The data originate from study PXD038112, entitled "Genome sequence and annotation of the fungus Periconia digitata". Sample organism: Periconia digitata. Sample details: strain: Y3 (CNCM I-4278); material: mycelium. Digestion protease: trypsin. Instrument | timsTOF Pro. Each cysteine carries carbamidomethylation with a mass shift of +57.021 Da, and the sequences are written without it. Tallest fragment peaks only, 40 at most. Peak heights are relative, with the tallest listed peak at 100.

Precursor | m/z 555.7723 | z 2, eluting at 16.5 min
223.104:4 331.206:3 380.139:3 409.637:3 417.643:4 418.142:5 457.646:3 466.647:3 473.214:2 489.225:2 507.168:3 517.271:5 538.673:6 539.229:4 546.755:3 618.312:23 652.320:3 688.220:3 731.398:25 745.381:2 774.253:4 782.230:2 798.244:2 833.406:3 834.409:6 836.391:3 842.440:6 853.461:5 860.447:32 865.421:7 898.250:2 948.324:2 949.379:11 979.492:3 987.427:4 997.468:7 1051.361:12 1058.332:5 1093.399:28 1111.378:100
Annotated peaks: 331.206 y3, 517.271 y5, 618.312 y6, 731.398 y7, 860.447 y8, 380.139 b3, 842.440 y8-H2O, 223.104 a2, 546.755 precursor-H2O++
Top candidate: SYELTGEGVR 99%
Elemental formula: C47H75N13O18 | Precursor error: -4.7 ppm | Explained intensity: 29% | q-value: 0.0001